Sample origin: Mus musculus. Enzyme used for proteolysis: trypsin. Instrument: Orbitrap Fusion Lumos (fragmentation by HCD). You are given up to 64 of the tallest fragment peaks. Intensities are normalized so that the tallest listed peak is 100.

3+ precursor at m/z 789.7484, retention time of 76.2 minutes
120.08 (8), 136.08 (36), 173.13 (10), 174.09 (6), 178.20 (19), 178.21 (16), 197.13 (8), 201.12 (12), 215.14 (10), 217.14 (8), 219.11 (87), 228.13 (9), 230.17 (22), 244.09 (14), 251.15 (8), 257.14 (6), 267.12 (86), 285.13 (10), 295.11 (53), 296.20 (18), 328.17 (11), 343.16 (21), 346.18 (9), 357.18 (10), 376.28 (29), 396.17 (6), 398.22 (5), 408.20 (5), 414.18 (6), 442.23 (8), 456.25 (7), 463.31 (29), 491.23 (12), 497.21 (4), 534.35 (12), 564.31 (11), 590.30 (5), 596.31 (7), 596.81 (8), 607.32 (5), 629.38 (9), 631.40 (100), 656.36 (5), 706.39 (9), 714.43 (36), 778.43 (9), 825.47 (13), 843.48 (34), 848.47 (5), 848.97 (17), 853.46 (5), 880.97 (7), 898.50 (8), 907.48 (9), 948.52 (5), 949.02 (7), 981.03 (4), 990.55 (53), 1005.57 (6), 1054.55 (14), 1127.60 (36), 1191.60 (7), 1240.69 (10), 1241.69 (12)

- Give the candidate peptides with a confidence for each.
  YMLTVVQDILHFEM[Oxidation]PASK[TMT6plex] 0.99

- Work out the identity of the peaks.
  376.28 = y1+, 463.31 = y2+, 534.35 = y3+, 631.40 = y4+, 778.43 = y5+, 907.48 = y6+, 1054.55 = y7+, 1191.60 = y8+, 596.31 = y8++, 295.11 = b2+, 408.20 = b3+, 714.43 = y5-CH4SO+, 843.48 = y6-CH4SO+, 990.55 = y7-CH4SO+, 1127.60 = y8-CH4SO+, 564.31 = y8-CH4SO++, 1240.69 = y9-CH4SO+, 491.23 = b4-H2O+, 590.30 = b5-H2O+, 267.12 = a2+, 328.17 = int(MLT-H2O), 343.16 = int(VQD), 346.18 = int(MLT), 357.18 = int(QDI), 396.17 = int(HFE-H2O), 398.22 = int(LHF), 414.18 = int(HFE), 442.23 = int(VVQD), 456.25 = int(VQDI), 120.08 = immonium F, 136.08 = immonium Y, 230.17 = tag ion, 596.81 = y8++ iso1, 1241.69 = y9-CH4SO+ iso1

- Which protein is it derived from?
  Microsomal triglyceride transfer protein large subunit (Mttp, O08601), residues 573 to 590.